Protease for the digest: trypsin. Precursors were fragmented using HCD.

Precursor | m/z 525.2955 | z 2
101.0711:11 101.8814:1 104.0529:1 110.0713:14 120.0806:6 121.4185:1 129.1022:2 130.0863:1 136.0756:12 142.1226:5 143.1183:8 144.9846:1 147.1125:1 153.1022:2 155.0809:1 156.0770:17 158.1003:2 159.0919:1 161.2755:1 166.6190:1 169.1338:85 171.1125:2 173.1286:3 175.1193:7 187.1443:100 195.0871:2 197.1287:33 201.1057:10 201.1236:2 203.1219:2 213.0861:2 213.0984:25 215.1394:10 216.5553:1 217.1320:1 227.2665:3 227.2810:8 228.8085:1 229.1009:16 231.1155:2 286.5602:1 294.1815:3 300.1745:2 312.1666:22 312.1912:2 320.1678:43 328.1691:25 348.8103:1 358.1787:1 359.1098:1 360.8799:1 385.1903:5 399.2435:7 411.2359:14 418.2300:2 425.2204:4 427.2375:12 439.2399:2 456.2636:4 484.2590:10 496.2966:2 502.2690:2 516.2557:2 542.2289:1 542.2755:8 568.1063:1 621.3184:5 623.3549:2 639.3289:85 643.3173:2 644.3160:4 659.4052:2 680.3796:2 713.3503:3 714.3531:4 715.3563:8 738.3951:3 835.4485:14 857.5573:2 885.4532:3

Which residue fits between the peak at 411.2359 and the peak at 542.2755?
Difference 131.0396, in line with methionine (M) (residue mass 131.0405).

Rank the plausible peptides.
TIPVPMVVGH, probability 0.99

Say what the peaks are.
104.0529 is imm. M, 110.0713 is imm. H, 156.0770 is y1, 187.1443 is a2, 195.0871 is y2-18, 197.1287 is b2-18, 201.1057 is int(PM-28), 203.1219 is int(MV-28), 213.0984 is y2, 215.1394 is b2, 229.1009 is int(PM), 231.1155 is int(MV), 294.1815 is b3-18, 312.1666 is y3, 312.1912 is b3, 320.1678 is y6(2+), 328.1691 is int(VPM), 411.2359 is y4, 418.2300 is y8(2+), 425.2204 is int(PVPM), 427.2375 is int(VPMV), 484.2590 is int(PMVVG), 542.2755 is y5, 623.3549 is int(PVPMVV), 639.3289 is y6, 738.3951 is y7, 835.4485 is y8

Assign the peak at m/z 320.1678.
The signal at m/z 320.1678 is annotated y6(2+): the last 6 residues (PMVVGH), charge 2+.

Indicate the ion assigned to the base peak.
The peak at m/z 187.1443 comes from a2, that is, the first 2 residues (TI), charge 1+, minus CO.